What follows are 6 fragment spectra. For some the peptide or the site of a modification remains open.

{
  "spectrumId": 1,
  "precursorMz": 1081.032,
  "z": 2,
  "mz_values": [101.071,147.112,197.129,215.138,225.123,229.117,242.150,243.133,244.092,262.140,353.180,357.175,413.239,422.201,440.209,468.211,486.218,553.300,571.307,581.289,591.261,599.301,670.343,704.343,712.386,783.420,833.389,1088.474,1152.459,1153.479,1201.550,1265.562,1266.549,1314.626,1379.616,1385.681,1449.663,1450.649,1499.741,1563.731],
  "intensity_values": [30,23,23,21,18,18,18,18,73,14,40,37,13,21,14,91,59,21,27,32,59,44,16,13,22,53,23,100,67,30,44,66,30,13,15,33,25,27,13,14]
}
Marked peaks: 147.112 (y1 +K), 262.140 (y2 +D), 591.261 (y5 +GE[Methyl]E), 704.343 (y6 +L), 833.389 (y7 +E), 1152.459 (y10 +GM[Oxidation]D), 1265.562 (y11 +L), 1449.663 (y13 +AI), 243.133 (b2 +EL), 486.218 (b4 +QD), 599.301 (b5 +I), 712.386 (b6 +I), 783.420 (b7 +A), 1088.474 (y10-CH4SO), 1201.550 (y11-CH4SO), 1385.681 (y13-CH4SO), 225.123 (b2-H2O), 353.180 (b3-H2O), 468.211 (b4-H2O), 581.289 (b5-H2O), 215.138 (a2), 571.307 (a5), 229.117 (int(DI)), 242.150 (int(LQ)), 244.092 (int(QD)), 357.175 (int(LQD)), 413.239 (int(DIIA)), 101.071 (imm Q)
Shortlist:
1. ELQDIIAILGM[Oxidation]DELGE[Methyl]EDK	45%
2. ELQDIIAILGM[Oxidation]DELGEE[Methyl]DK	45%
The fragments leave the site open.
Species: Bacillus subtilis

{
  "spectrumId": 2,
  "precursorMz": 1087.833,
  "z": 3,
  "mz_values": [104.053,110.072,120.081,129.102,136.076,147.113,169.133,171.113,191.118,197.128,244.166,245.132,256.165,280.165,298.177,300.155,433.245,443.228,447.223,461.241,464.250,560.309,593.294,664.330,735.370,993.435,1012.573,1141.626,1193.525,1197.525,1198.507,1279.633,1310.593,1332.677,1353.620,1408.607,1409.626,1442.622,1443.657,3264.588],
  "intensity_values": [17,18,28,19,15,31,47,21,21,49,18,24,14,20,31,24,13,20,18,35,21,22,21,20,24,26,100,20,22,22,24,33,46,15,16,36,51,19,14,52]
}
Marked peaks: 147.113 (y1 +K), 464.250 (y3 +W[Dioxidation]V), 593.294 (y4 +E), 664.330 (y5 +A), 735.370 (y6 +A), 993.435 (y8 +EE), 1193.525 (y10 +AE), 1408.607 (y13 +GGT), 1197.525 (b11), 1310.593 (b12 +I), 129.102 (y1-H2O), 447.223 (y3-NH3), 191.118 (a2), 300.155 (int(IGE)), 104.053 (imm M), 110.072 (imm H), 120.081 (imm F)
Shortlist:
1. AFNEDPDTHAVIMIGEIGGTAEEEAAEW[Dioxidation]VK	40%

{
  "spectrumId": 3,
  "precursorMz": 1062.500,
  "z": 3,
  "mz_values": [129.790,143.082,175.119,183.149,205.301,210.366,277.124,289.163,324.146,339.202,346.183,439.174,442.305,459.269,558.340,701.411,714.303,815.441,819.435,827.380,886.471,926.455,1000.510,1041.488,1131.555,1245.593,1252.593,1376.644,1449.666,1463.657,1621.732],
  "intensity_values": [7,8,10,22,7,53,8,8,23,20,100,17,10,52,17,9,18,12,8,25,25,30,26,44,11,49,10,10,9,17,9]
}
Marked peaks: 175.119 (y1 +R), 289.163 (y2 +N), 346.183 (y3 +G), 459.269 (y4 +I), 558.340 (y5 +V), 815.441 (y7 +NE[Methyl]), 886.471 (y8 +A), 1000.510 (y9 +N), 1131.555 (y10 +M), 1245.593 (y11 +N), 1376.644 (y12 +M), 1463.657 (y13 +S), 1621.732 (y15 +GT), 324.146 (b2 +WH), 439.174 (b3 +D), 714.303 (b5 +QF), 827.380 (b6 +I), 926.455 (b7 +V), 1041.488 (b8 +D), 339.202 (int(PIQ))
Shortlist:
1. WHDQFIVDPIQGGAGTSMNMNANE[Methyl]VIGNR	85%
PTMs: methylation on E24 | Formula: C136H209N41O44S2 | Intensity explained: 77% | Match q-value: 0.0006 | Species: Bacillus subtilis

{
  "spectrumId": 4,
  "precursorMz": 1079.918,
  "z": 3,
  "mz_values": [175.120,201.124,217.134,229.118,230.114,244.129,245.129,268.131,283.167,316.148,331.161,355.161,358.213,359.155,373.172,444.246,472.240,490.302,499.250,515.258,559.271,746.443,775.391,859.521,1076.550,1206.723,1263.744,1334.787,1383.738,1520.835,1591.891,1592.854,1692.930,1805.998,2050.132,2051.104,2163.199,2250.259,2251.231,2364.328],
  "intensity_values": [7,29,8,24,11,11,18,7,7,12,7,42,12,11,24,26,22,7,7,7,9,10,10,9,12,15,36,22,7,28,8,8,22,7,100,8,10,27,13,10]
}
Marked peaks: 175.120 (y1 +R), 490.302 (y4 +TLT), 746.443 (y6 +E[Methyl]L), 859.521 (y7 +L), 1206.723 (y10 +PLH), 1263.744 (y11 +G), 1334.787 (y12 +A), 1520.835 (y14 +GE), 1591.891 (y15 +A), 1692.930 (y16 +T), 1805.998 (y17 +I), 2050.132 (y19 +PF), 2163.199 (y20 +L), 2250.259 (y21 +S), 1383.738 (y26^2), 229.118 (b2 +DL), 316.148 (b3 +S), 373.172 (b4 +G), 472.240 (b5 +V), 559.271 (b6 +S), 355.161 (b4-H2O), 201.124 (a2), 444.246 (a5), 217.134 (int(PF-CO)), 230.114 (int(TQ)), 244.129 (int(SGV)), 245.129 (int(PF)), 331.161 (int(SGVS)), 358.213 (int(LPF)), 359.155 (int(TAGE))
Shortlist:
1. DLSGVSSTQISLPFITAGEAGPLHLE[Methyl]LTLTR	85%
PTMs: methylation on E26 | Formula: C144H237N37O47 | Intensity explained: 87% | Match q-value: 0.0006 | Species: Bacillus subtilis

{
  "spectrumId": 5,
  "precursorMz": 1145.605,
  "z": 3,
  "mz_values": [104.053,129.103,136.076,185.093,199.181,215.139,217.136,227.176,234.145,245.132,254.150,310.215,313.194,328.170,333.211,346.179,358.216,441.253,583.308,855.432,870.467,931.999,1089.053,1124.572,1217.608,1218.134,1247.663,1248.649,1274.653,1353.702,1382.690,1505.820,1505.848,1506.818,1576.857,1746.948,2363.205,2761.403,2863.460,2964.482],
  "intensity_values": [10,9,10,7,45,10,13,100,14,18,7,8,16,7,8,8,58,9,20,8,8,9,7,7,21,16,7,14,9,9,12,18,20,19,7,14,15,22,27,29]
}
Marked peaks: 234.145 (y2 +SK), 333.211 (y3 +V), 583.308 (y5 +SY), 1124.572 (y10), 1505.820 (y14), 1576.857 (y15 +A), 1746.948 (y17 +GL), 1089.053 (y21^2), 2363.205 (y23 +SV), 1217.608 (y24^2 +A), 2863.460 (y29), 2964.482 (y30 +T), 227.176 (b2 +LL), 358.216 (b3 +M), 129.103 (y1-H2O), 870.467 (b9-H2O), 199.181 (a2), 215.139 (int(LT)), 217.136 (int(LM-CO)), 245.132 (int(LM)), 254.150 (int(PGV)), 328.170 (int(MLT-H2O)), 346.179 (int(MLT)), 104.053 (imm M), 136.076 (imm Y), 1506.818 (y14 13C)
Shortlist:
1. LLMLTTGGTIASVEGEN[Deamidated]GLAPGVKADELLSYVSK	85%
PTMs: deamidation on N17 | Formula: C151H252N36O52S | Intensity explained: 75% | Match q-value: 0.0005 | Species: Bacillus subtilis

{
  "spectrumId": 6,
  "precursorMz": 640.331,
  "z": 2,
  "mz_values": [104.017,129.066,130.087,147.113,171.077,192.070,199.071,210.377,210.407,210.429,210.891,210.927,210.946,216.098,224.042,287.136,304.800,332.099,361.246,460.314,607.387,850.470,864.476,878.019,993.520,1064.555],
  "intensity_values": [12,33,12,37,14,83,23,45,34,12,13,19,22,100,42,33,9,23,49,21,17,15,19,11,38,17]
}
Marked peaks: 147.113 (y1 +K), 361.246 (y3 +TI), 460.314 (y4 +V), 607.387 (y5 +F), 850.470 (y7 +NE), 993.520 (y8 +E[Methyl]), 1064.555 (y9 +A), 216.098 (b2 +TN), 287.136 (b3 +A), 130.087 (y1-NH3), 199.071 (b2-NH3)
Shortlist:
1. TNAE[Methyl]NEFVTIK	65%
2. TNAENE[Methyl]FVTIK	20%
The fragments leave the site open.
Species: Homo sapiens

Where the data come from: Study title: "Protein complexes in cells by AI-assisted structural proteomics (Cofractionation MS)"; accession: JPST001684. The biological material was derived from Bacillus subtilis subsp. subtilis str. 168. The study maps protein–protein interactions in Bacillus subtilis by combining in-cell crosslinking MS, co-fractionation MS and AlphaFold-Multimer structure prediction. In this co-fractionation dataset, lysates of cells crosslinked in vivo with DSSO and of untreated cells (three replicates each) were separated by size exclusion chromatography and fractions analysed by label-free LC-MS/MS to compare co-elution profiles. B. subtilis 168 cells crosslinked in cell with DSSO or untreated, lysed, native size-exclusion co-fractionation, trypsin digestion, C18 cleanup; label-free LC-MS/MS on Q Exactive HF with Ultimate 3000, 90 min gradient; MaxQuant peak lists. The sample was digested using trypsin.